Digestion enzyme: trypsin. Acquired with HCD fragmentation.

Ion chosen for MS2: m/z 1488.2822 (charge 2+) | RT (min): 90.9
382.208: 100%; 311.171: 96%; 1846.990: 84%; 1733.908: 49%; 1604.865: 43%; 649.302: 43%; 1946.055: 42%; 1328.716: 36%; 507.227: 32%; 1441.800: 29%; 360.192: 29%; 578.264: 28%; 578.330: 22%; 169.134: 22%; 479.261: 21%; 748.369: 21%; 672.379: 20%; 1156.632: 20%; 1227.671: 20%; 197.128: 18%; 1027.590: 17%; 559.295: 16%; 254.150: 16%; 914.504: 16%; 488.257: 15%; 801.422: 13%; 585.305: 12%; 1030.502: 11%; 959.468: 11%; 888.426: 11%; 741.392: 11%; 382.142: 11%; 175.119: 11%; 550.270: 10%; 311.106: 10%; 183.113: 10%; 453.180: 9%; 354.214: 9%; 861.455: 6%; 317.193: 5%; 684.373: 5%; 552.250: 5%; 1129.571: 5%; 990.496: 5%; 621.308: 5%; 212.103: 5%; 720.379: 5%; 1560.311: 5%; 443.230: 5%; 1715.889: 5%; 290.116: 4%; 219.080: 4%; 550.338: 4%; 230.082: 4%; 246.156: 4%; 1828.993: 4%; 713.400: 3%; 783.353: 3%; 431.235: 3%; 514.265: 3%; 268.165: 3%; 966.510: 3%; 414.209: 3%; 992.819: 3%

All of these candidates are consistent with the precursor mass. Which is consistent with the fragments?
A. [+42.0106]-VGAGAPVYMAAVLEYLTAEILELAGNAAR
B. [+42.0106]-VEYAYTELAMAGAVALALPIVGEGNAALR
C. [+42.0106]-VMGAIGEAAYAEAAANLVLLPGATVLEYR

Final answer: A, [+42.0106]-VGAGAPVYMAAVLEYLTAEILELAGNAAR. In terms of matched b and y ions, the counts are 22 for A, 1 for B and 2 for C.

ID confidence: confident, 99%
Annotated peaks: {"175.119": "y1", "246.156": "y2", "317.193": "y3", "431.235": "y4", "488.257": "y5", "559.295": "y6", "672.379": "y7", "801.422": "y8", "914.504": "y9", "1027.590": "y10", "1156.632": "y11", "1227.671": "y12", "1328.716": "y13", "1441.800": "y14", "1604.865": "y15", "1733.908": "y16", "1846.990": "y17", "1946.055": "y18", "888.426": "b9", "959.468": "b10", "1030.502": "b11", "1129.571": "b12", "414.209": "y4-NH3", "1715.889": "y16-H2O", "1828.993": "y17-H2O", "169.134": "internal PV-CO", "197.128": "internal PV", "268.165": "internal APV", "360.192": "internal PVY"}